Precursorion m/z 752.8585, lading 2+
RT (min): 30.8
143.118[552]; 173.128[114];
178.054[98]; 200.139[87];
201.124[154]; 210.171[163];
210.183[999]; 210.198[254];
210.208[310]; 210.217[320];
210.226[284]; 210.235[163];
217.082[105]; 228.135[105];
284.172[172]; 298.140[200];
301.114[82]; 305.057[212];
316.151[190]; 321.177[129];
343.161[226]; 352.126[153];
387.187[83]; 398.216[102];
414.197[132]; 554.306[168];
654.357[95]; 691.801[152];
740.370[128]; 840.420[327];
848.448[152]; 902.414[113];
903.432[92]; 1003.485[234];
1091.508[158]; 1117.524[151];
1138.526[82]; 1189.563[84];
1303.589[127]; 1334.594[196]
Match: (+57.02)-LGDASTYADGVHNK
Confidence: 0.85
Could also be: other (prob. 0.15)
Species: Mus musculus
Order not shown by the fragments: S5-T6, A8-D9, G10-V11, H12-K14
Labelled peaks: 143.118 a1; 200.139 a2; 228.135 b2; 343.161 b3; 398.216 y3; 414.197 b4; 554.306 y5; 740.370 y7; 903.432 y8; 1091.508 y10; 1334.594 y13

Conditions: The analysed material came from Mus musculus. Sample conditions: material: cerebrospinal fluid. Cleavage enzyme: trypsin. Instrument: Q Exactive HF (fragmentation by HCD).